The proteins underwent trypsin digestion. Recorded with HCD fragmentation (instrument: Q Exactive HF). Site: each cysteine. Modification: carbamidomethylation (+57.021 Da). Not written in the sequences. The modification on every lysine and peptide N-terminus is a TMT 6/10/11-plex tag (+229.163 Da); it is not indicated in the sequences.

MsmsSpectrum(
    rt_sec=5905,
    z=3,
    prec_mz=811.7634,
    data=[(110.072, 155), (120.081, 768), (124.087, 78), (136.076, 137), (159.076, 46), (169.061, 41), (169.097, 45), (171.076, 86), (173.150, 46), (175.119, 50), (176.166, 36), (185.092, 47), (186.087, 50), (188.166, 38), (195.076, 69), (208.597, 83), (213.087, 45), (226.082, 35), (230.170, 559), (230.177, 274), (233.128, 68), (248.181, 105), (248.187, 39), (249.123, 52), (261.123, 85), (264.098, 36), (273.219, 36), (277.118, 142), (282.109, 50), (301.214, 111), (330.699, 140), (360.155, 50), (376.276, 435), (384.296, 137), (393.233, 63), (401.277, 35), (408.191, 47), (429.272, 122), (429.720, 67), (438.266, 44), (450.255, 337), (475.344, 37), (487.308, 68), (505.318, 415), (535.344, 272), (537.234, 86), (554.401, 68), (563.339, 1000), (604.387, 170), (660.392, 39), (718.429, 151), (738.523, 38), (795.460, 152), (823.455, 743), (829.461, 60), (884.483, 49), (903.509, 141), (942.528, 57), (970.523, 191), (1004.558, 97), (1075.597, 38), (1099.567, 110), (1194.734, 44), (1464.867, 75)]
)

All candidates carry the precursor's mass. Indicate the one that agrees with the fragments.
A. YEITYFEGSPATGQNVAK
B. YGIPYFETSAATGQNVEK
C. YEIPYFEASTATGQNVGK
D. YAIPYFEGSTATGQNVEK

Option B: YGIPYFETSAATGQNVEK.

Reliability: 0.99
Interpreted peaks: 376.276 (y1 +K) | 505.318 (y2 +E) | 604.387 (y3 +V) | 718.429 (y4 +N) | 903.509 (y6 +GQ) | 1004.558 (y7 +T) | 1075.597 (y8 +A) | 393.233 (b1 +Y) | 450.255 (b2 +G) | 563.339 (b3 +I) | 660.392 (b4 +P) | 823.455 (b5 +Y) | 970.523 (b6 +F) | 1099.567 (b7 +E) | 487.308 (y2-H2O) | 829.461 (y5-NH3) | 535.344 (a3) | 795.460 (a5) | 942.528 (a6) | 159.076 (int SA) | 186.087 (int GQ) | 233.128 (int PY-CO) | 249.123 (int FE-CO) | 261.123 (int PY) | 277.118 (int FE) | 408.191 (int PYF) | 537.234 (int PYFE) | 120.081 (imm F) | 136.076 (imm Y) | 230.170 (whole tag)